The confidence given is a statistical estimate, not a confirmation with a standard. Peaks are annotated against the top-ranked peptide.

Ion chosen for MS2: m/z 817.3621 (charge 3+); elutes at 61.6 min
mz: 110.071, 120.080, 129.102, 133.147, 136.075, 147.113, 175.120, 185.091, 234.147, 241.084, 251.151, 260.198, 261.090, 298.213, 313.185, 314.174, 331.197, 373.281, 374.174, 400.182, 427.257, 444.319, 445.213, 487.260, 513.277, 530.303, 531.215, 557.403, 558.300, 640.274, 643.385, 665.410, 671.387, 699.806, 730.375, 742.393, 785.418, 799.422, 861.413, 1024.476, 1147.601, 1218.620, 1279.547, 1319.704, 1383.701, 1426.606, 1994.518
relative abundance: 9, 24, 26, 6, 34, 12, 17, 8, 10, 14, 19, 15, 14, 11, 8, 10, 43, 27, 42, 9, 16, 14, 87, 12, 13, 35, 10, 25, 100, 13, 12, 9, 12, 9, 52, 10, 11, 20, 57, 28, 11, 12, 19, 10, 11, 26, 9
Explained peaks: y1 +K (147.113) | y2 +S (234.147) | y3 +P (331.197) | y7 (730.375) | y8 +M (861.413) | y9 +Y (1024.476) | b10 (1279.547) | b10^2+ (640.274) | b11 +F (1426.606) | y1-18 (129.102) | y3-18 (313.185) | y3-17 (314.174) | internal GDLN (400.182) | F immonium (120.080) | Y immonium (136.075)
Top hit: KFKEEEEEDDFYMGDLNPSK (0.90)
Formula: C107H156N24O40S
Theoretical neutral mass: 2449.0631 Da
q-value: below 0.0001
Source protein: Eukaryotic translation initiation factor 3 subunit G (TGME49_294670, A0A125YLN3)
Location: 114-133
Precursor neutral mass: 2449.064 Da
Order not shown by the fragments: K1-D10, G14-N17

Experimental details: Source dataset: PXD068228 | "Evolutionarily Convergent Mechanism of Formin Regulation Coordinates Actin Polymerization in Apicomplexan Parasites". Source organism: Toxoplasma gondii ME49. Sample conditions: strain: ME49; extract: in-gel tryptic digest. Peptides were generated by digestion with trypsin. Measurements were performed with Orbitrap Eclipse as the instrument.